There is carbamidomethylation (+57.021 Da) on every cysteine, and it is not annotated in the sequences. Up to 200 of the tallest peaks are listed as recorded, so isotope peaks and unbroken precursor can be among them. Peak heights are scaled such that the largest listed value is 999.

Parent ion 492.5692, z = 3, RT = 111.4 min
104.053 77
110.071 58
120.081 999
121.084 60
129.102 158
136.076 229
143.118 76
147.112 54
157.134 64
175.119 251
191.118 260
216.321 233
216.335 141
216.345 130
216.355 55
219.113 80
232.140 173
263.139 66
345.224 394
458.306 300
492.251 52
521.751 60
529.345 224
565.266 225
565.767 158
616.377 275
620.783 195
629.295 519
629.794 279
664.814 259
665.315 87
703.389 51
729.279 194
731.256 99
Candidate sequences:
1. FAQSGSEMSALLGR with a sodium ion in place of a proton (+21.982 Da); the site is not settled (90%)
Marked peaks:
175.119 y1
232.140 y2
345.224 y3
458.306 y4
529.345 y5
616.377 y6
521.751 y10 2+
565.266 y11 2+
629.295 y12 2+
664.814 y13 2+
219.113 b2
729.279 b7
620.783 y12-NH3 2+
191.118 a2
104.053 immonium M
120.081 immonium F
121.084 immonium F isotope
565.767 y11 2+ isotope
629.794 y12 2+ isotope
665.315 y13 2+ isotope

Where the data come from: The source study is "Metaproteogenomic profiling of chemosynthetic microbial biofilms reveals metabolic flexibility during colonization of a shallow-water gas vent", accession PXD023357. Experimental condition: organism: microbial mat metagenome (Epsilon- and Gammaproteobacteria); material: filamentous microbial biofilm; setting: shallow-water marine gas vent, about 3 m depth; extract: total protein, Laemmli buffer and urea, in-gel trypsin digest; method: label-free nanoLC-MS/MS, C18, Q Exactive HF, data-dependent acquisition. Proteolysis: trypsin.